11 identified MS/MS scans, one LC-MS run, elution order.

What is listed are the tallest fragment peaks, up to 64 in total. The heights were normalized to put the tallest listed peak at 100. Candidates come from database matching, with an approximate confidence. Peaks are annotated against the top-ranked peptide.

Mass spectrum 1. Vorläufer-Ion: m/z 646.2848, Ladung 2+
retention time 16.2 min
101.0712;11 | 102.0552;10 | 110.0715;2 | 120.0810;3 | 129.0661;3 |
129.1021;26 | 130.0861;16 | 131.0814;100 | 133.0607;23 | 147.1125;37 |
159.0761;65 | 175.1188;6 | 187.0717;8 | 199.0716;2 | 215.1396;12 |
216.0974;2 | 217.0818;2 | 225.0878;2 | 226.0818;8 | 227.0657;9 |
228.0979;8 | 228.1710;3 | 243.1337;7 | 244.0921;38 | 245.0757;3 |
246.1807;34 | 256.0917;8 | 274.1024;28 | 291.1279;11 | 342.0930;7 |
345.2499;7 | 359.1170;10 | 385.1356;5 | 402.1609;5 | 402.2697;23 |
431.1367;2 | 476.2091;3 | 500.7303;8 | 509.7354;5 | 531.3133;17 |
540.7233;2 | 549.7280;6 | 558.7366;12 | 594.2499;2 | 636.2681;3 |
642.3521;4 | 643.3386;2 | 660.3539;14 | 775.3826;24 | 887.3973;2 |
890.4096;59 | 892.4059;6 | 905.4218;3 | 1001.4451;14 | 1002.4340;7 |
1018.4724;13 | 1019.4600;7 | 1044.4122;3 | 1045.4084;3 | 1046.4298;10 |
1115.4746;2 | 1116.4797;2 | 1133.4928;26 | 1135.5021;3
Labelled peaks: 131.0814 a2, 159.0761 b2, 890.4096 y8, 244.0921 int. DQ, 147.1125 y1, 246.1807 y2, 274.1024 b3, 1133.4928 y10, 129.1021 y1-H2O, 775.3826 y7, 402.2697 y4, 531.3133 y5, 130.0861 y1-NH3, 660.3539 y6, 1001.4451 y9-NH3, 1018.4724 y9, 558.7366 y10-NH3 2+, 101.0712 Q immonium, 102.0552 E immonium, 359.1170 int. DQD, 227.0657 int. DE-H2O, 256.0917 b3-H2O, 500.7303 y9-H2O 2+, 187.0717 int. AD, 345.2499 y3, 385.1356 b4-NH3, 509.7354 y9 2+, 402.1609 b4, 228.1710 y2-H2O, 245.0757 int. DE, 1116.4797 y10-H2O iso1, 594.2499 y11-NH3 2+, 216.0974 int. DQ-CO, 1115.4746 y10-H2O, 431.1367 int. DEEG, 217.0818 int. DE-CO
Candidate peptides: {"SADQDDEEGVVK": 0.99}
Protein: Mediator of RNA polymerase II transcription subunit 17 (MED17, Q9NVC6); Measured neutral mass: 1290.555 Da

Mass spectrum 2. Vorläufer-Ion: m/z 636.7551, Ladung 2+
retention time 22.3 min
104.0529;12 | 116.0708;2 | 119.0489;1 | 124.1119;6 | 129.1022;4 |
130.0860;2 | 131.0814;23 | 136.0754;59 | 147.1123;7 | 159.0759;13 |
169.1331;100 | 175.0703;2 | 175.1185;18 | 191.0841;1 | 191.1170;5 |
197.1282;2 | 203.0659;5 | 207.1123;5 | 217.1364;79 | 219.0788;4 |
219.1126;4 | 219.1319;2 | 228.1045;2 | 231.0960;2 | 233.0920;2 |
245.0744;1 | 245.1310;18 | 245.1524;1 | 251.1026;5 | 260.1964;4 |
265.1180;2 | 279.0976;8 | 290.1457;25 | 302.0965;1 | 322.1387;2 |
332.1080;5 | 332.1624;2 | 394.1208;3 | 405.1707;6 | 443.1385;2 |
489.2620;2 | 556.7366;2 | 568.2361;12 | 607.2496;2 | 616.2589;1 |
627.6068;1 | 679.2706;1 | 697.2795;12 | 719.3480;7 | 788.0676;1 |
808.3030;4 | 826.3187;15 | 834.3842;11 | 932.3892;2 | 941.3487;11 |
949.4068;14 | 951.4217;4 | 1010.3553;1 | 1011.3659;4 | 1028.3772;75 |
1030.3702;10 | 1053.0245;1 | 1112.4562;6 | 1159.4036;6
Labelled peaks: 217.1364 a2, 1028.3772 y8, 136.0754 Y immonium, 290.1457 y2, 175.1185 y1, 245.1310 b2, 826.3187 y6, 697.2795 y5, 568.2361 y4, 104.0529 M immonium, 941.3487 y7, 279.0976 int. YD, 405.1707 y3, 1159.4036 y9, 332.1080 int. SDE, 203.0659 int. SD, 251.1026 int. YD-CO, 219.0788 int. MS, 808.3030 y6-H2O, 394.1208 int. YDD, 332.1624 b3, 175.0703 int. SD-CO, 191.0841 int. MS-CO, 1010.3553 y8-H2O, 679.2706 y5-H2O, 245.0744 int. DE
Candidate peptides: {"LMSDEEYDDR": 0.99}
Protein: General transcription factor 3C polypeptide 4 (GTF3C4, Q9UKN8); Measured neutral mass: 1271.496 Da
Looks chimeric with: SAYDDTENDLK (2+), giving 147.1123 y1, 159.0759 b2, 260.1964 y2, 322.1387 b3, 489.2620 y4, 834.3842 y7, 949.4068 y8

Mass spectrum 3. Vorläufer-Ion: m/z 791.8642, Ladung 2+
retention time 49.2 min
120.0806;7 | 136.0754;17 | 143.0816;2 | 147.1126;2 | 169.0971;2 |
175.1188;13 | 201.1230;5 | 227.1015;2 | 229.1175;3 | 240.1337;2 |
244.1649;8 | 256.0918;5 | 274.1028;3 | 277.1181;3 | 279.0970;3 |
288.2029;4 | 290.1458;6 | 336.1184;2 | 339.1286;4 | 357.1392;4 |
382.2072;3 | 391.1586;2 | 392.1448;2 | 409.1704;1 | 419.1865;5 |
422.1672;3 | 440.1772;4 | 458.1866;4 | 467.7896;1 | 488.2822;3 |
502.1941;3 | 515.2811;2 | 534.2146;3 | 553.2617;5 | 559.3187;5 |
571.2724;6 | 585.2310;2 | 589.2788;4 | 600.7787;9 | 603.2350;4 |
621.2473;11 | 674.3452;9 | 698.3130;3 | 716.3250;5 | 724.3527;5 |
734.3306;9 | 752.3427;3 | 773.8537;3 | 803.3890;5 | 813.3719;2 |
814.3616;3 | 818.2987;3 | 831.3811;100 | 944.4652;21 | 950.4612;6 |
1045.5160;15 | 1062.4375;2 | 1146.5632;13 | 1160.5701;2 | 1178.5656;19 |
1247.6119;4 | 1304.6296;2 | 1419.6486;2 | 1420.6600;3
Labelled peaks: 831.3811 y7, 944.4652 y8, 136.0754 Y immonium, 1045.5160 y9, 175.1188 y1, 1146.5632 y10, 621.2473 y5, 734.3306 y6, 290.1458 y2, 201.1230 int. IS, 716.3250 y6-H2O, 256.0918 int. N(deam)GT-H2O, 419.1865 y3, 724.3527 a7, 603.2350 y5-H2O, 1247.6119 y11, 274.1028 int. N(deam)GT, 752.3427 b7, 1420.6600 y13 iso1, 534.2146 y4, 279.0970 b2, 814.3616 y7-NH3, 1304.6296 y12, 336.1184 b3, 1419.6486 y13, 813.3719 y7-H2O
Candidate peptides: {"YN(deam)GTTTLPISDEDR": 0.99}
Protein: GMP synthase [glutamine-hydrolyzing] (GMPS, P49915); Measured neutral mass: 1581.714 Da

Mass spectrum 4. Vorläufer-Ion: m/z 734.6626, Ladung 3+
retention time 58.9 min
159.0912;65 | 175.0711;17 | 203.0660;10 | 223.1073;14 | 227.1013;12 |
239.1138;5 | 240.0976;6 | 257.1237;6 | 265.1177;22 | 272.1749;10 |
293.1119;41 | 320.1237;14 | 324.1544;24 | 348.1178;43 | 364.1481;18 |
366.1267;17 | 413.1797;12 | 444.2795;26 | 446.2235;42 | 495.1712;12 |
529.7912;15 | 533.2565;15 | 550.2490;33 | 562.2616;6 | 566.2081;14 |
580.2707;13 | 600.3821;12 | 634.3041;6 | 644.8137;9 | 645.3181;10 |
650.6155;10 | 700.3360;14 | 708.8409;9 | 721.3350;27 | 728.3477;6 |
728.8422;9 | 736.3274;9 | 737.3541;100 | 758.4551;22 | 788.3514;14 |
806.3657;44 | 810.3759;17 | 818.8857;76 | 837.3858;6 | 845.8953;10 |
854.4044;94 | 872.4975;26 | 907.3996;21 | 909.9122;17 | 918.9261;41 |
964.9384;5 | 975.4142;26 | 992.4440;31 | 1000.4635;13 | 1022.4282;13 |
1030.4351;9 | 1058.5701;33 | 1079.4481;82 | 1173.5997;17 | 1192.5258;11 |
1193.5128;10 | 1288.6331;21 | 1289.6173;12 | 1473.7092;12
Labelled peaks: 737.3541 y13 2+, 854.4044 y15 2+, 818.8857 y14 2+, 159.0912 W immonium, 348.1178 b3-H2O, 293.1119 int. YE, 918.9261 y16 2+, 1058.5701 y9, 872.4975 y8, 444.2795 y4, 265.1177 int. YE-CO, 758.4551 y7, 1288.6331 y11, 364.1481 int. YEA, 175.0711 a2, 810.3759 y14-NH3 2+, 909.9122 y16-H2O 2+, 366.1267 b3, 1173.5997 y10, 529.7912 y9 2+, 566.2081 b5, 700.3360 y12-NH3 2+, 1000.4635 y17 2+, 1473.7092 y13, 600.3821 y5, 495.1712 b4, 845.8953 y15-NH3 2+, 645.3181 y11 2+ iso1, 203.0660 b2, 708.8409 y12 2+, 644.8137 y11 2+, 728.8422 y13-NH3 2+, 728.3477 y13-H2O 2+
Candidate peptides: {"DSYEAYGQDDWNGTRPSLK": 0.99}
Protein: KH domain-containing, RNA-binding, signal transduction-associated protein 1 (KHDRBS1, Q07666); Measured neutral mass: 2200.966 Da

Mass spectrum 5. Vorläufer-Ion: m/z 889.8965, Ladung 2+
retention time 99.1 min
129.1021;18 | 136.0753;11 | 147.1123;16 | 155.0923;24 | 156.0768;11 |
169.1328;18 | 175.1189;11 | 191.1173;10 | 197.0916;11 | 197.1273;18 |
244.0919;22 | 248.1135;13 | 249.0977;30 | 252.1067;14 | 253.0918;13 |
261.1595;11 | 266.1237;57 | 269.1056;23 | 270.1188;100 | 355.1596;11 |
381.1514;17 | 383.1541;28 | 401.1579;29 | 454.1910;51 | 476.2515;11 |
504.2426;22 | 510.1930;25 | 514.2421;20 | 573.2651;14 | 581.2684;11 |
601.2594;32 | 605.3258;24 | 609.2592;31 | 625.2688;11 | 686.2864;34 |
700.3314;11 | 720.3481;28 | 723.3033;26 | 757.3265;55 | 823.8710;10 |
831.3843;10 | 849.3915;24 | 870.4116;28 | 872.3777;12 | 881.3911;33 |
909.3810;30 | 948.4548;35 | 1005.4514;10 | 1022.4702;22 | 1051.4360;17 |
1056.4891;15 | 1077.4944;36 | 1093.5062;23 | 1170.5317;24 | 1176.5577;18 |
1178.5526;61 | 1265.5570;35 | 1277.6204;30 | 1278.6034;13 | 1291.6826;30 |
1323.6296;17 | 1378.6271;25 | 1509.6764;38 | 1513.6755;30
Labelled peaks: 270.1188 y2, 266.1237 b2, 757.3265 y7, 1509.6764 b13, 1265.5570 b11, 686.2864 y6, 881.3911 p-NH3 2+, 609.2592 b5, 1513.6755 y13, 249.0977 b2-NH3, 909.3810 b7, 401.1579 y3, 870.4116 y8, 723.3033 b6, 510.1930 b4, 1378.6271 b12, 1170.5317 y10, 269.1056 int. MH, 1093.5062 b9, 1022.4702 b8, 244.0919 int. QD, 514.2421 y4, 381.1514 b3, 1056.4891 y9, 252.1067 y2-H2O, 253.0918 y2-NH3, 248.1135 b2-H2O, 581.2684 a5, 823.8710 b14 2+
Candidate peptides: {"HQDEVNWIAGDIMHN": 0.99}
Protein: Structural maintenance of chromosomes flexible hinge domain-containing protein 1 (SMCHD1, A6NHR9); Measured neutral mass: 1777.778 Da

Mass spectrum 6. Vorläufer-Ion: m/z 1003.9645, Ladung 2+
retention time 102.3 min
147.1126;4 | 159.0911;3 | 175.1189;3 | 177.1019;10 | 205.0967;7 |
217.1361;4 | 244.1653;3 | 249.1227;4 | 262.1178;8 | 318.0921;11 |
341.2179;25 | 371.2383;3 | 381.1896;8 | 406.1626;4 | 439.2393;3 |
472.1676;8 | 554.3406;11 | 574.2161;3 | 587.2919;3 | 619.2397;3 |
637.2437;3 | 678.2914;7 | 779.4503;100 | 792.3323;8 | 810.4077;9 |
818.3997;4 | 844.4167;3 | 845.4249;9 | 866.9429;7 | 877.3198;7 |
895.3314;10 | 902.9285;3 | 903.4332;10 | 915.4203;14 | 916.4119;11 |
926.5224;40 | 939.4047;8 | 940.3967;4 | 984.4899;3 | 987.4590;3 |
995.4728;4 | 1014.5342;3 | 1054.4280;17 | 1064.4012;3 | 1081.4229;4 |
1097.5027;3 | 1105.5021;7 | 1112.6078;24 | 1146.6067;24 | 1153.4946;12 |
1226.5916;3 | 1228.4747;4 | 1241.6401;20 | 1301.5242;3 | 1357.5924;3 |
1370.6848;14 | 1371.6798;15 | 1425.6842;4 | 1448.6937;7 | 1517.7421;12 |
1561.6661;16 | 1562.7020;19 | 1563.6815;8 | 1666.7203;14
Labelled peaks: 779.4503 y7, 926.5224 y8, 341.2179 y3, 1112.6078 y9, 1241.6401 y10, 1371.6798 y11 iso1, 1370.6848 y11, 1666.7203 b14, 1517.7421 y12, 318.0921 b3, 554.3406 y5, 895.3314 b8, 845.4249 y14 2+, 472.1676 b5-H2O, 877.3198 b8-H2O, 147.1126 y1, 1081.4229 b9, 406.1626 int. FEE, 1228.4747 b10, 249.1227 int. TF, 439.2393 int. PQGR, 637.2437 b6, 619.2397 b6-H2O, 244.1653 y2, 159.0911 W immonium, 902.9285 y15 2+
Candidate peptides: {"SDDATFEEWFPQGRPPK": 0.99}
Protein: Vacuolar protein sorting-associated protein 72 homolog (VPS72, Q15906); Measured neutral mass: 2005.914 Da

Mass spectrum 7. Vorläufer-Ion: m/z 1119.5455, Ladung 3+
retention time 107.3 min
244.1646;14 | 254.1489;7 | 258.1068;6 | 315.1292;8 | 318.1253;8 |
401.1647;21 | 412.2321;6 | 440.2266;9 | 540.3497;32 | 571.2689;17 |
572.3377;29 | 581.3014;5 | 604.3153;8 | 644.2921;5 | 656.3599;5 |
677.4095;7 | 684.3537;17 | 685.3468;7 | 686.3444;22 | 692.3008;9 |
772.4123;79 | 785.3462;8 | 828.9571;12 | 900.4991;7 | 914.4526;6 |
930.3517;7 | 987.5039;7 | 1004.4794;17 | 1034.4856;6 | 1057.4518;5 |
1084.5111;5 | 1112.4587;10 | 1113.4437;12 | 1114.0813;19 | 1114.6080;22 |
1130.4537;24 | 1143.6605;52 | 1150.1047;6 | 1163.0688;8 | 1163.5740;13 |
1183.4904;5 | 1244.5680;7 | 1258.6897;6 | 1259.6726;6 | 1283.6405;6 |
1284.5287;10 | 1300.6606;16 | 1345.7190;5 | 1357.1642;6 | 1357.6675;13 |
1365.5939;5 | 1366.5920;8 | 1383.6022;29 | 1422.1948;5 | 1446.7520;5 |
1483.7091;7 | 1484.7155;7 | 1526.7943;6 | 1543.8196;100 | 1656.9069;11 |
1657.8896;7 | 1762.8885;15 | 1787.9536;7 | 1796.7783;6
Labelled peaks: 1543.8196 y15, 772.4123 y15 2+, 1143.6605 y11, 540.3497 y5, 572.3377 y11 2+, 1383.6022 b14, 1130.4537 b11, 401.1647 int. PTSD, 1114.0813 y21 2+, 571.2689 int. PGVWM, 684.3537 int. PGVWMI, 244.1646 y2, 1357.6675 y26 2+ iso1, 1113.4437 b11-NH3, 828.9571 y16 2+, 1656.9069 y16, 1112.4587 b11-H2O, 1284.5287 b13, 440.2266 int. PGVW, 1366.5920 b14-NH3, 318.1253 int. WM, 315.1292 int. GEQ, 604.3153 int. PAANLH, 254.1489 int. PGV, 987.5039 y18 2+, 1787.9536 y17, 677.4095 y6, 1357.1642 y26 2+, 1796.7783 b17-NH3, 258.1068 int. EQ, 1258.6897 y12, 1526.7943 y15-NH3, 1365.5939 b14-H2O, 644.2921 b6, 1345.7190 y13, 1446.7520 y14
Candidate peptides: {"TVGEQENGDEAPGVWMIPTSDPAANLHPAKPK": 0.90}
Protein: DNA-dependent protein kinase catalytic subunit (PRKDC, P78527); Measured neutral mass: 3355.615 Da

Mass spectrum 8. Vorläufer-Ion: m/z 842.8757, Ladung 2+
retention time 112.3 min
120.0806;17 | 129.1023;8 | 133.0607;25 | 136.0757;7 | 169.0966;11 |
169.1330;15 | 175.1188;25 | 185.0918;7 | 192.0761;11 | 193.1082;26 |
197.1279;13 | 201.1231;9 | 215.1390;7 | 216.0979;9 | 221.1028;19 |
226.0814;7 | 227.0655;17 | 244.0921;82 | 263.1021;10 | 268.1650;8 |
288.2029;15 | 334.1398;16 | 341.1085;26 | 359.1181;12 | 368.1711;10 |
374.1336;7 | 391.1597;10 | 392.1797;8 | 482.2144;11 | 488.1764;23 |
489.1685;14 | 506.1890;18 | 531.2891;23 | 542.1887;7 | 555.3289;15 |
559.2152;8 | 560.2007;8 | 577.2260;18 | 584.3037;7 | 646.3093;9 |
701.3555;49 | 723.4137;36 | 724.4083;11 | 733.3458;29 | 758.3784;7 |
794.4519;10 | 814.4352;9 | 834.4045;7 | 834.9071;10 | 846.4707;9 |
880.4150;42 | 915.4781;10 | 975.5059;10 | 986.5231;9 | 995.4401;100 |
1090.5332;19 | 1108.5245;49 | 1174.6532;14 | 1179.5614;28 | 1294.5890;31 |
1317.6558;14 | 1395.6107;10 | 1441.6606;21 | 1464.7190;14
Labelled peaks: 995.4401 y8, 244.0921 b2, 1108.5245 y9, 880.4150 y7, 1294.5890 y11, 733.3458 y6, 1179.5614 y10, 341.1085 int. DNE-H2O, 175.1188 y1, 531.2891 y4, 488.1764 b4-H2O, 1441.6606 y12, 577.2260 b5, 506.1890 b4, 120.0806 F immonium, 227.0655 b2-NH3, 334.1398 int. FDA, 288.2029 y2, 359.1181 int. DNE, 263.1021 int. FD, 391.1597 b3, 646.3093 y5, 216.0979 a2, 560.2007 b5-NH3, 559.2152 b5-H2O, 374.1336 b3-NH3, 226.0814 b2-H2O
Candidate peptides: {"DQFDAIDFSDNEIR": 0.99}
Protein: U2 small nuclear ribonucleoprotein A' (SNRPA1, P09661); Measured neutral mass: 1683.737 Da

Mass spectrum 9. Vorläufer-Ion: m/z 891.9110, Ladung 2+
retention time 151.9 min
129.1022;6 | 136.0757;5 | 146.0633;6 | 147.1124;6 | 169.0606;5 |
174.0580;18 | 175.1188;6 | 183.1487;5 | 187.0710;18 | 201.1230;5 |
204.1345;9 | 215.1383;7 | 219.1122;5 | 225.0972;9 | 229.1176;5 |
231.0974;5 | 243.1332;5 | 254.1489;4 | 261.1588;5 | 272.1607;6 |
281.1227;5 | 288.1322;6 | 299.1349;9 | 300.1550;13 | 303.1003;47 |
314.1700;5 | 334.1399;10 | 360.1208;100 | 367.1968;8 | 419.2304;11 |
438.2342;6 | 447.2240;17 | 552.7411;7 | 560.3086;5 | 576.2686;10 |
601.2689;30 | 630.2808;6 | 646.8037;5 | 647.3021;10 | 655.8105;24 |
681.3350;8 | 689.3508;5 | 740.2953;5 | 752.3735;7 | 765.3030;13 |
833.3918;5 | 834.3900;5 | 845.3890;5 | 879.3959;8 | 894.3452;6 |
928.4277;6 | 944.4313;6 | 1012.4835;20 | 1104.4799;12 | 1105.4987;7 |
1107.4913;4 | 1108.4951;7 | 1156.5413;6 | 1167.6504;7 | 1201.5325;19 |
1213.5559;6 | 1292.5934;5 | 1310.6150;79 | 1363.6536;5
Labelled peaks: 360.1208 b3, 1310.6150 y13, 303.1003 b2, 655.8105 y13 2+, 1012.4835 y9, 187.0710 int. EG, 174.0580 b1, 300.1550 int. EGI, 647.3021 y13-NH3 2+, 299.1349 int. PGGS, 204.1345 y2, 367.1968 y3, 681.3350 y6, 752.3735 y7, 438.2342 y4, 147.1124 y1, 129.1022 y1-H2O, 146.0633 a1, 1156.5413 y11, 1213.5559 y12, 1292.5934 y13-H2O, 136.0757 Y immonium, 169.0606 int. EG-H2O, 646.8037 y13-H2O 2+
Candidate peptides: {"(ac)-MEGIPGGSPYAGWAYGK": 0.99}
Protein: Erythroid transcription factor (GATA1, P15976); Measured neutral mass: 1781.807 Da

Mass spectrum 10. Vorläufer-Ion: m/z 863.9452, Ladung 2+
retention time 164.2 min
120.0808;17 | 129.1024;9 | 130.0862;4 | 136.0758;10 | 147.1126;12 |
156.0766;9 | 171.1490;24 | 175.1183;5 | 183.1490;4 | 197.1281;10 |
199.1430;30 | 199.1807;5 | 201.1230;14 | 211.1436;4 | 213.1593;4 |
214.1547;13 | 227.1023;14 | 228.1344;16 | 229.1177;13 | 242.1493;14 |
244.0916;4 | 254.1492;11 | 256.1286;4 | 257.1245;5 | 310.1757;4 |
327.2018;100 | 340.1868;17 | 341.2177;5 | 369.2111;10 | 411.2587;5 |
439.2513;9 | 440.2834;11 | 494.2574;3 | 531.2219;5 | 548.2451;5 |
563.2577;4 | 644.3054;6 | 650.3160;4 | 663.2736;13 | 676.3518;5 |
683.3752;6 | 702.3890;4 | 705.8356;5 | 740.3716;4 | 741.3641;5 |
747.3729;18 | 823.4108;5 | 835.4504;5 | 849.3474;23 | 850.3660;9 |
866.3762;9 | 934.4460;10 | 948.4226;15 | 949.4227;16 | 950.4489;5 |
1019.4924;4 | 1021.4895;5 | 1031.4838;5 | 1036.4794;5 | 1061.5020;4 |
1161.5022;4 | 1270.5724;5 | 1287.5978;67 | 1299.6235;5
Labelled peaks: 327.2018 b3, 1287.5978 y10, 199.1430 b2, 171.1490 a2, 849.3474 y6, 340.1868 int. LPE, 949.4227 y7 iso1, 228.1344 int. VQ, 948.4226 y7, 242.1493 int. QL, 227.1023 int. PE, 663.2736 y5, 214.1547 int. QL-CO, 440.2834 b4, 136.0758 Y immonium, 156.0766 y1, 439.2513 int. PEIV, 644.3054 y10 2+, 341.2177 int. VQL, 548.2451 y4, 257.1245 y2, 1270.5724 y10-NH3, 531.2219 y4-NH3, 211.1436 int. LP, 213.1593 int. IV, 310.1757 b3-NH3, 1061.5020 y8, 244.0916 int. DQ, 183.1490 int. LP-CO
Candidate peptides: {"VVQLPEIVWDQYTH": 0.99}
Protein: ZZ-type zinc finger-containing protein 3 (ZZZ3, Q8IYH5); Measured neutral mass: 1725.876 Da

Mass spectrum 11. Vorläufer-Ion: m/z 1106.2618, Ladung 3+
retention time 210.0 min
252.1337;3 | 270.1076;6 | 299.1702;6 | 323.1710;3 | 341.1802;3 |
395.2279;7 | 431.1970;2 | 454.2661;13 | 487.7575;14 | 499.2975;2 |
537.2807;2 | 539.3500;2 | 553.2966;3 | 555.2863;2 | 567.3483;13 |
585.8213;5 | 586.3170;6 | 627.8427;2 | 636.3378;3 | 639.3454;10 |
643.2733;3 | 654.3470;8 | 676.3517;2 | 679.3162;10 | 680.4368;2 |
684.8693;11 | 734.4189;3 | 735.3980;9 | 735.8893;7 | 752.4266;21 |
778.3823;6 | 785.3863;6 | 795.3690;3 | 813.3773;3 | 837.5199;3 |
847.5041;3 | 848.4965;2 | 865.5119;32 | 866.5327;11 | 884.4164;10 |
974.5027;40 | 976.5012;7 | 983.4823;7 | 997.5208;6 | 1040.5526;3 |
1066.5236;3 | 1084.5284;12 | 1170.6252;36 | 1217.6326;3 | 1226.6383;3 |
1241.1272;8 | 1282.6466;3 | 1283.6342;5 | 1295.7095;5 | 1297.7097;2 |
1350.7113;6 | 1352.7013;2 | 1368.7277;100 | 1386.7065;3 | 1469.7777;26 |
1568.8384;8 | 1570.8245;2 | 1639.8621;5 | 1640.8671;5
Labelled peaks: 1368.7277 y13, 974.5027 y9, 1170.6252 y11, 865.5119 b9, 1469.7777 y14, 752.4266 b8, 487.7575 y9 2+, 567.3483 int. PATALL, 454.2661 int. PATAL, 684.8693 y13 2+, 679.3162 y6, 639.3454 b7, 735.3980 y14 2+, 1568.8384 y15, 395.2279 int. PTPV, 778.3823 y7, 1350.7113 y13-H2O, 270.1076 int. PDG, 299.1702 b3, 1640.8671 y16 iso1, 1295.7095 b13, 585.8213 y11 2+, 1639.8621 y16, 636.3378 y12 2+, 837.5199 a9, 1226.6383 y24 2+, 1217.6326 y24-H2O 2+, 553.2966 int. PDGLAV, 847.5041 b9-H2O, 643.2733 int. PTMTPD, 341.1802 int. PATA, 734.4189 b8-H2O, 848.4965 b9-NH3, 431.1970 int. PTMT, 676.3517 y13-NH3 2+
Candidate peptides: {"GQIPATALLPTMTPDGLAVTPTPVPVVGSQMTR": 0.90}
Protein: Splicing factor U2AF 65 kDa subunit (U2AF2, P26368); Measured neutral mass: 3315.764 Da

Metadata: This sample is of Homo sapiens origin. The sample: strain: K562; treatment: none (nuclear proteome); extract: nuclear extract, FASP digest; method: label-free, SAX fractionation; fraction: SAX pH 3. MS/MS fragmentation: HCD.